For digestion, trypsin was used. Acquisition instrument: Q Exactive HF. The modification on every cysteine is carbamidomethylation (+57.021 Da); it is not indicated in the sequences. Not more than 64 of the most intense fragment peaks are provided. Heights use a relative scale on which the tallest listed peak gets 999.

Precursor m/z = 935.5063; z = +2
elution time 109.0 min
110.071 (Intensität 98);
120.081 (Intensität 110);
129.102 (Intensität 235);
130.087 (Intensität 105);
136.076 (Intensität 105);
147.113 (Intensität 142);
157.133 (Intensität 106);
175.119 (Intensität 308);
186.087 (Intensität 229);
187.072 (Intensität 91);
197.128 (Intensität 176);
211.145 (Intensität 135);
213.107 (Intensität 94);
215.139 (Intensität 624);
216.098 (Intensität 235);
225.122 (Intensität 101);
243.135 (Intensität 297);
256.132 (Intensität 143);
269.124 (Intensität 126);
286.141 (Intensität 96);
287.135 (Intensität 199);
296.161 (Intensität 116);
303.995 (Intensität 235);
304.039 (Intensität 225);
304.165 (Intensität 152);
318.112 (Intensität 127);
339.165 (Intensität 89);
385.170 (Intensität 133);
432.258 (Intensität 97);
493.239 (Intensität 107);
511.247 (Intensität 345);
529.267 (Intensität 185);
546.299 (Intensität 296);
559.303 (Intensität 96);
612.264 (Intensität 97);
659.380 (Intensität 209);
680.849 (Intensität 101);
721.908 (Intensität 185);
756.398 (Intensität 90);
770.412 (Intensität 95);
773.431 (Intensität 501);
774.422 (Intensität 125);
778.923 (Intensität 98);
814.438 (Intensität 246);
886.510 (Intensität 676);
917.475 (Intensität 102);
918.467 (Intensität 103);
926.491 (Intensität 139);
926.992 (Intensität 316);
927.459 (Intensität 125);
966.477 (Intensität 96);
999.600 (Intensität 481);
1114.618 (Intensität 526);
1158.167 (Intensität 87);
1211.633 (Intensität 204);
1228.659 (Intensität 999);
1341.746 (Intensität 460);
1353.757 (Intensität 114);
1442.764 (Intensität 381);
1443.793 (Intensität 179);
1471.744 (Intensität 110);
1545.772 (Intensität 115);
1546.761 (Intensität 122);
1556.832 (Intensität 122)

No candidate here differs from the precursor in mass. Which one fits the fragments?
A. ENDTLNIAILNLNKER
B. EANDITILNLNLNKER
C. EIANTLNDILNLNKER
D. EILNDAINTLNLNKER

EIANTLNDILNLNKER, labeled C. Matching the b and y ions to the spectrum gives 9 for A, 8 for B, 19 for C and 10 for D.

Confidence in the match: 99%
Fragment matches:
m/z 175.119: y1
m/z 304.165: y2
m/z 432.258: y3
m/z 546.299: y4
m/z 659.380: y5
m/z 773.431: y6
m/z 886.510: y7
m/z 999.600: y8
m/z 1114.618: y9
m/z 1228.659: y10
m/z 1341.746: y11
m/z 721.908: y12^2
m/z 1556.832: y13
m/z 778.923: y13^2
m/z 814.438: y14^2
m/z 243.135: b2
m/z 529.267: b5
m/z 756.398: b7
m/z 1211.633: b11
m/z 287.135: y2-NH3
m/z 770.412: y13-NH3^2
m/z 225.122: b2-H2O
m/z 296.161: b3-H2O
m/z 511.247: b5-H2O
m/z 966.477: b9-H2O
m/z 215.139: a2
m/z 926.491: precursor-H2O^2
m/z 926.992: precursor-NH3^2
m/z 186.087: internal AN
m/z 216.098: internal NT